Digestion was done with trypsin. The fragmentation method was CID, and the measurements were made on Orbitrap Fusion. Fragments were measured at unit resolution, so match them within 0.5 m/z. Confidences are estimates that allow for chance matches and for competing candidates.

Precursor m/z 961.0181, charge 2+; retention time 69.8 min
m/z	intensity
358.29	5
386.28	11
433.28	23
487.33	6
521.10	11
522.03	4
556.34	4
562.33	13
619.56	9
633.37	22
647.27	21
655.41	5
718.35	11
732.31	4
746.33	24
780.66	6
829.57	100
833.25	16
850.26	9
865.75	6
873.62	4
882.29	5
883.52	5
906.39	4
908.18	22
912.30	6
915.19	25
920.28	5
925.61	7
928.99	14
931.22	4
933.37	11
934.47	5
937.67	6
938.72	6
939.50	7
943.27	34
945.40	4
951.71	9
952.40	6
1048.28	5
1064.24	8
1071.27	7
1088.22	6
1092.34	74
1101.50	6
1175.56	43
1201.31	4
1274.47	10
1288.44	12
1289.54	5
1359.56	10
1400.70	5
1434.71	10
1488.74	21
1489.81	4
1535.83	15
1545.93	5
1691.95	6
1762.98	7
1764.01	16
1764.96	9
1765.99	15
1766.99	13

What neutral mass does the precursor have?
By the relation M = (m/z − 1.00728) × 2, M is 1920.022 Da.

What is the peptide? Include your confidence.
[TMT6plex]-GVTC[Carbamidomethyl]VSQMPVAEGK[TMT6plex] (prob. 0.99)

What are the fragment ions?
- 386.28: b(2)
- 433.28: y(2)
- 487.33: b(3)
- 562.33: y(3)
- 633.37: y(4)
- 647.27: b(4)
- 718.35: a(5)
- 732.31: y(5)
- 746.33: b(5)
- 829.57: y(6)
- 833.25: b(6)
- 933.37: a(7)
- 943.27: b(7)-H2O or y(7)-NH3
- 951.71: p-H2O++
- 1092.34: b(8)
- 1175.56: y(9)
- 1274.47: y(10)
- 1288.44: b(10)
- 1289.54: b(10) 13C
- 1359.56: b(11)
- 1434.71: y(11)
- 1488.74: b(12)
- 1489.81: b(12) 13C
- 1535.83: y(12)
- 1545.93: b(13)

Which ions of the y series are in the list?
y2, y3, y4, y5, y6, y9, y10, y11 and y12.

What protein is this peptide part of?
Mediator of RNA polymerase II transcription subunit 20 (MED20, Q9H944), residues 2 to 15.